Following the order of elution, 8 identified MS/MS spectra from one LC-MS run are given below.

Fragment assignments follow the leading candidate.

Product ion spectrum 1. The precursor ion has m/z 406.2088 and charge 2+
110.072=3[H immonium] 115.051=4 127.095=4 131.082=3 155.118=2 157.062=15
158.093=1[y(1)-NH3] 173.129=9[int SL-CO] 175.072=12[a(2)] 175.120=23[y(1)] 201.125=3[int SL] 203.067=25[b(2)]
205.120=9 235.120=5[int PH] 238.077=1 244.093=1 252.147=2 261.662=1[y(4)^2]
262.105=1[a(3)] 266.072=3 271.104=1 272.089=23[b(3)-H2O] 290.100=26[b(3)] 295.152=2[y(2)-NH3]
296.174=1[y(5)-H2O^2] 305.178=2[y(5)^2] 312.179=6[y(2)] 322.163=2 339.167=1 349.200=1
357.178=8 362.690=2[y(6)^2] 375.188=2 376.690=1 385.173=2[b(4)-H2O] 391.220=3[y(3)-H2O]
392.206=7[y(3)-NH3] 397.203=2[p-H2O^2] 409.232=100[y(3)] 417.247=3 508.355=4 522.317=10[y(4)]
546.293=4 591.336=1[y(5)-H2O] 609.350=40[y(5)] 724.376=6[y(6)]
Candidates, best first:
#1 SDSLPHR	high, 99%

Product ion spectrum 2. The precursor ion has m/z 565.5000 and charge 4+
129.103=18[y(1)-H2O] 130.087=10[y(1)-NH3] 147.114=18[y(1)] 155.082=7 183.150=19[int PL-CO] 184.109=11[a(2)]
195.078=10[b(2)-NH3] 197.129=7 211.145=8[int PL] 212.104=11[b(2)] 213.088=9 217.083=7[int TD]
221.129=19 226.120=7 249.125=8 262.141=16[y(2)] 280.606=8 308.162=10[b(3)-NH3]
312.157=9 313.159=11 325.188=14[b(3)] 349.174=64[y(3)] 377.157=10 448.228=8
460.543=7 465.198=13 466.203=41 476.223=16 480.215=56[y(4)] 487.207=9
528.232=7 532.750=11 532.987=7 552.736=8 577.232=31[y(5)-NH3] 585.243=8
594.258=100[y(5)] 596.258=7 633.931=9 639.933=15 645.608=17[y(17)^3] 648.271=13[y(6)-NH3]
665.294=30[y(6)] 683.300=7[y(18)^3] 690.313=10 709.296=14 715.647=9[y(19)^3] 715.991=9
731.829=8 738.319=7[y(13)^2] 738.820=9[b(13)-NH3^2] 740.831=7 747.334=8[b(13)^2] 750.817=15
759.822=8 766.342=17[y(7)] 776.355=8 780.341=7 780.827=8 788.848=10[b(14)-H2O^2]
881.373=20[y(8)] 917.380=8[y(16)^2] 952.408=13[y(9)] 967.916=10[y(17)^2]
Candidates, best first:
#1 NPLTDENKEHEADTANMSDK	fairly high, 90%

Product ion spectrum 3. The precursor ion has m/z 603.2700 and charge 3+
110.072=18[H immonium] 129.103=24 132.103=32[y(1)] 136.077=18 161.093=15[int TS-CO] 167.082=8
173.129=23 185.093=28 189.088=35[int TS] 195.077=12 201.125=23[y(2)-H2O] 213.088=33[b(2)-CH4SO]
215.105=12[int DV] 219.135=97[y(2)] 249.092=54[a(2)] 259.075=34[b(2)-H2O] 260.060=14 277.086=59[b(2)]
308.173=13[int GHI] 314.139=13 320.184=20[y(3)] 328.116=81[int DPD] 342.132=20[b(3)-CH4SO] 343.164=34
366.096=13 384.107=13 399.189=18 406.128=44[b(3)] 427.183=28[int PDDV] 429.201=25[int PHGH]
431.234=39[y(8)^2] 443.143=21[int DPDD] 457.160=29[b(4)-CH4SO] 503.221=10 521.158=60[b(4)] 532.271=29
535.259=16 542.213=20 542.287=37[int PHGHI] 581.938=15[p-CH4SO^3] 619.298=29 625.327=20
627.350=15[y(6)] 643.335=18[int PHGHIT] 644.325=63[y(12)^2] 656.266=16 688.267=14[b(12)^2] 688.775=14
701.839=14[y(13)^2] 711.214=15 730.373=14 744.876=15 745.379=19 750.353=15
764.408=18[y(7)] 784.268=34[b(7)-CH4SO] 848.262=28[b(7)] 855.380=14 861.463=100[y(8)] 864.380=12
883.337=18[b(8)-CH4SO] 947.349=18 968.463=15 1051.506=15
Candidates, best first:
#1 M[Oxidation]EEDPDDVPHGHITSL	high, 99%

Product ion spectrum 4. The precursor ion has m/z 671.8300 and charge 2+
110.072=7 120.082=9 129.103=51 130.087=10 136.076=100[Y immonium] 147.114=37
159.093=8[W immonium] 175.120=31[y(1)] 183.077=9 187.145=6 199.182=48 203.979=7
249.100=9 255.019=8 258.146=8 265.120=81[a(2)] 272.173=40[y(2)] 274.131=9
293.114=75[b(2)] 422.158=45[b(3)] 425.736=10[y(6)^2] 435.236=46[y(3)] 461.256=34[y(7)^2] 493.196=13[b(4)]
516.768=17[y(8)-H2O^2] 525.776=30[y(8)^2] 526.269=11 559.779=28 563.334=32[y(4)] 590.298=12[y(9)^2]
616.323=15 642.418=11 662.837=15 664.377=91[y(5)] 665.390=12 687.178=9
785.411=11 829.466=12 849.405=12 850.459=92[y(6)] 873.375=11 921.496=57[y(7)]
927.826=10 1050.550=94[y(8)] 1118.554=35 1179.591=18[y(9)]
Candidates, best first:
#1 YEEAWTKYPR	high, 99%

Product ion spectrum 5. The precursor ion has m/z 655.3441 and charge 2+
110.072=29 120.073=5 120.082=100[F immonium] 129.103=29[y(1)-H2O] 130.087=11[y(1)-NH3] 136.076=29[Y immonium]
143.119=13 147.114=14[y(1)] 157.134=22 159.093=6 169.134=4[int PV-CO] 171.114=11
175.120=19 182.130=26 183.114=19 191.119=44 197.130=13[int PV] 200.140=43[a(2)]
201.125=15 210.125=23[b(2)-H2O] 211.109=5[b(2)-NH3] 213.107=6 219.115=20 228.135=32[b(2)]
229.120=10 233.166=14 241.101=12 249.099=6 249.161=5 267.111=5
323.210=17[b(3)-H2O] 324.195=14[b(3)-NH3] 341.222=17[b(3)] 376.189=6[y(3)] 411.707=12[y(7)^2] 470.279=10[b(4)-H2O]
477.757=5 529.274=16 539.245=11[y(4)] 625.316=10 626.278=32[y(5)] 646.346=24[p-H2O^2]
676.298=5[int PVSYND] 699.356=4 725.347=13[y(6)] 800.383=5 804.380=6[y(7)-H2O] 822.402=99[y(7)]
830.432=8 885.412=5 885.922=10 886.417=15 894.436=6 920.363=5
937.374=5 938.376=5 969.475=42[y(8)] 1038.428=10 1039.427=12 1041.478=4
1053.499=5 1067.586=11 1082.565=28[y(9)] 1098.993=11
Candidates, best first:
#1 QVIFPVSYNDK	high, 99%

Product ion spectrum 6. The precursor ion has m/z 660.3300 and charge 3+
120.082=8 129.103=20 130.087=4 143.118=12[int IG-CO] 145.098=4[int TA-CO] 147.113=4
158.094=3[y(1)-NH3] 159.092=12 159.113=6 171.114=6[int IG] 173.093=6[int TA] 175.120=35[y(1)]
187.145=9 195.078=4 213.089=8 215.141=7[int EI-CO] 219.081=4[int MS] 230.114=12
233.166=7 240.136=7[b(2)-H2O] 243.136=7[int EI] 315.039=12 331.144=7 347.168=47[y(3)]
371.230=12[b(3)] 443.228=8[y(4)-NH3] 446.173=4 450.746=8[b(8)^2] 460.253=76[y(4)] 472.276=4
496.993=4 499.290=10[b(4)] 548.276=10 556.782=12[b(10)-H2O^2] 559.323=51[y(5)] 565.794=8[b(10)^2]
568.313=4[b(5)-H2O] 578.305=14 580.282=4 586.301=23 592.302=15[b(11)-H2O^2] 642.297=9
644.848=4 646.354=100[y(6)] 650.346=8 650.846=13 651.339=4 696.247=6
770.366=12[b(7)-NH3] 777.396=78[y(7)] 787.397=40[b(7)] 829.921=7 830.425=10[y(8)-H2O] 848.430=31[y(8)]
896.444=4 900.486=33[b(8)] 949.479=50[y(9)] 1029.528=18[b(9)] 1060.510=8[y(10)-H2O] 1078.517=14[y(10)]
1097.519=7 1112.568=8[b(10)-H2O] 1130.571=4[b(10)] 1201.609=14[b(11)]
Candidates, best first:
#1 KEIQSSNLETAMSVIGDR as its M+1 isotope	fairly high, 90%

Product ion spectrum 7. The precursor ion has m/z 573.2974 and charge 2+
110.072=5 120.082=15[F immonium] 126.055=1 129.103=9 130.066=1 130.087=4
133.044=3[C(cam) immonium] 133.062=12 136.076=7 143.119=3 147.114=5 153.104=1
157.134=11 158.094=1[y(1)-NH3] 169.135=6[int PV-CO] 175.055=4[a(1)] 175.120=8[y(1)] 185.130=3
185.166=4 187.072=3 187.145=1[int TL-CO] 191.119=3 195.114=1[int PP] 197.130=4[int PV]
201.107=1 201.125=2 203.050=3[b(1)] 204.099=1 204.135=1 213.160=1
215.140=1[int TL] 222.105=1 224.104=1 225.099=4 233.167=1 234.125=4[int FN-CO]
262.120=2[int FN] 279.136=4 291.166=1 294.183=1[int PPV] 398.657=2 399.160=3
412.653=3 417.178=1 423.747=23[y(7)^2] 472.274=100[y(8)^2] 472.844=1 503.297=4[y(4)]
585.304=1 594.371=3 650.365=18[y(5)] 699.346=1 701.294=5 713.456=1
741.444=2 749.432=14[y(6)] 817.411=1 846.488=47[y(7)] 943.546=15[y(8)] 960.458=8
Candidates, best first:
#1 [Acetyl]-C[Carbamidomethyl]PPVFNTLR	high, 99%

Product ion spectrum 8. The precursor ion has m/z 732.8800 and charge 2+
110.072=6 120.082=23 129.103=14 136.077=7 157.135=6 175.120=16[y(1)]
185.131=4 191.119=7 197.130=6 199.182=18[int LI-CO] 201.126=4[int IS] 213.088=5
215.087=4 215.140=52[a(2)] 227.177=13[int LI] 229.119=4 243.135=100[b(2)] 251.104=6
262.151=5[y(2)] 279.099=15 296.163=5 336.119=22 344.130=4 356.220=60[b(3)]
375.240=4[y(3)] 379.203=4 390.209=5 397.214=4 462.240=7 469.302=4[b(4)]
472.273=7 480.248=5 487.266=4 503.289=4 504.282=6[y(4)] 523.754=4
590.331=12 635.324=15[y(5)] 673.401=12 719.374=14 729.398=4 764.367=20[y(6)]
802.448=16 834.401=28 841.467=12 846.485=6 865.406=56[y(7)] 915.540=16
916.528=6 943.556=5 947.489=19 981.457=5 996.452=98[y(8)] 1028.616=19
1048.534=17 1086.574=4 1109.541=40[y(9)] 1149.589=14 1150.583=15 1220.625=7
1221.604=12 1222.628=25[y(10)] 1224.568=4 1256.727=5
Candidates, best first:
#1 LELIMTEMEISR	high, 99%

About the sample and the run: Organism: Homo sapiens. Method used for fragmentation: HCD.